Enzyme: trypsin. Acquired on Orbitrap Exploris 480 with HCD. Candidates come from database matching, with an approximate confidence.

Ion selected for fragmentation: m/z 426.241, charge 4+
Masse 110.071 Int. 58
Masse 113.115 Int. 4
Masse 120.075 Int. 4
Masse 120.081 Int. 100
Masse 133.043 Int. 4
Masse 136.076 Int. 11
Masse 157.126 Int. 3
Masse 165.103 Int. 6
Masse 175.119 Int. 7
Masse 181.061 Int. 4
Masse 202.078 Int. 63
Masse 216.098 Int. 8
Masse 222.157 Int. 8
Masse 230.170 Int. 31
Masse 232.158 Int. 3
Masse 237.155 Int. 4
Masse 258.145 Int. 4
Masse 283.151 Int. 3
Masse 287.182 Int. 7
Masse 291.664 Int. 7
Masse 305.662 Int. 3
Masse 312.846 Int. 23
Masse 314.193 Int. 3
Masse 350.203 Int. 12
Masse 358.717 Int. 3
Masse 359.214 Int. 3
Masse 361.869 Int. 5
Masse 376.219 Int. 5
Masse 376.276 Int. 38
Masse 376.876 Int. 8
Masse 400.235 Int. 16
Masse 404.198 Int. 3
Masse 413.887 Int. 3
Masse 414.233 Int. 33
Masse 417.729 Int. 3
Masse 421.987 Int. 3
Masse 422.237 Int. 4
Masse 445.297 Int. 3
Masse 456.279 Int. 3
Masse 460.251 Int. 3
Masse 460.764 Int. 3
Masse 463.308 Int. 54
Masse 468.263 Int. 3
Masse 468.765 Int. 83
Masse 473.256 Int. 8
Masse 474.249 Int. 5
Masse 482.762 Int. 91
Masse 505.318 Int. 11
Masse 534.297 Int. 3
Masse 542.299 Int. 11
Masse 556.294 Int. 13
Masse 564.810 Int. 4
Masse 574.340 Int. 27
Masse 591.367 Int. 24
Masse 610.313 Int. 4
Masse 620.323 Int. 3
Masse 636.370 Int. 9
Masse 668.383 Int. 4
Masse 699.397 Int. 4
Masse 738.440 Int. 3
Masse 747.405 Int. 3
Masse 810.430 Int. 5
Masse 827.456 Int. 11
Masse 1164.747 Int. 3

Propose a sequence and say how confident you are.
[TMT6plex]-SRPEQHFQSK[TMT6plex]
Reliability: near certain, 99%
Runners-up: none

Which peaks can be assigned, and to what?
376.28,y1
463.31,y2
232.16,y2^2
591.37,y3
738.44,y4
237.16,b2^2
699.40,b4
350.20,b4^2
827.46,b5
414.23,b5^2
482.76,b6^2
556.29,b7^2
620.32,b8^2
413.89,b8^3
445.30,y2-H2O
574.34,y3-NH3
287.18,y3-H2O^2
456.28,b2-NH3
810.43,b5-NH3
474.25,b6-NH3^2
421.99,p-NH3^4
216.10,internal QS
110.07,H immonium
120.08,F immonium
230.17,intact tag
422.24,p-NH3^4+i

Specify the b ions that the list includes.
b2, b4, b5, b6, b7 and b8.

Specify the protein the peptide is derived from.
YokE-like PH domain-containing protein (EU348_15935, A0A411DQD7, Chryseobacterium indologenes), residues 132 to 141.

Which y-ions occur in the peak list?
y1, y2, y3 and y4.

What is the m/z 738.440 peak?
What appears at m/z 738.440 is y4, namely the last 4 residues (FQSK), charge 1+.